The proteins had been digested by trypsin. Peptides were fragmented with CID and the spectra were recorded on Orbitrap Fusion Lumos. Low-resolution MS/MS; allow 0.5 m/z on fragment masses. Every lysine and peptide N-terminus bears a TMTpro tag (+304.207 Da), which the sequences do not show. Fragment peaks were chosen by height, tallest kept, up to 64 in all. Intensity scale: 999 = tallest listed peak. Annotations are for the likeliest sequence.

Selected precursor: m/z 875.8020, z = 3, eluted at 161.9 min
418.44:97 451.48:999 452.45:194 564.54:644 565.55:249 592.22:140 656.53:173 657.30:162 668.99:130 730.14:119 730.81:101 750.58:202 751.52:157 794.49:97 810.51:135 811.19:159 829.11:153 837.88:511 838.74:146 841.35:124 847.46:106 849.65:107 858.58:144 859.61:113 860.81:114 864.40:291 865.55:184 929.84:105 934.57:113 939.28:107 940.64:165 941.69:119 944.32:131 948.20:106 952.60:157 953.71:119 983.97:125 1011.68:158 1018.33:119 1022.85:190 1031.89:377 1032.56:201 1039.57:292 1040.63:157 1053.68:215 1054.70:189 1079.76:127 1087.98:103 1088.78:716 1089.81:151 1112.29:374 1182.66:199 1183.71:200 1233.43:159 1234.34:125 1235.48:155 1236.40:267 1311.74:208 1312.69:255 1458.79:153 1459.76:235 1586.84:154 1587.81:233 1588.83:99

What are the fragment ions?
451.48: y1 +K; 564.54: y2 +I; 750.58: y4 +GE; 952.60: y6 +SD; 1039.57: y7 +S; 418.44: b1 +L; 940.64: b5; 1053.68: b6 +L; 1182.66: b7 +E; 1311.74: b8 +E; 656.53: b8^2; 1458.79: b9 +F; 730.14: b9^2; 1586.84: b10 +Q; 837.88: b11^2 +S; 1031.89: b15^2; 1087.98: b16^2 +I; 847.46: y5-H2O; 934.57: y6-H2O; 452.45: y1+i; 941.69: b5+i; 953.71: y6+i; 1040.63: y7+i

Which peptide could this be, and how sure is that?
LFLDFLEEFQSSDGEIK [0.99]

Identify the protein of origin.
DNA replication licensing factor MCM6 (MCM6, Q14566), residues 29 to 45.

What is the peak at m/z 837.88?
The m/z 837.88 peak is b11^2, meaning the first 11 residues (LFLDFLEEFQS), charge 2+.

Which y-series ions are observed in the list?
y1, y2, y4, y6 and y7.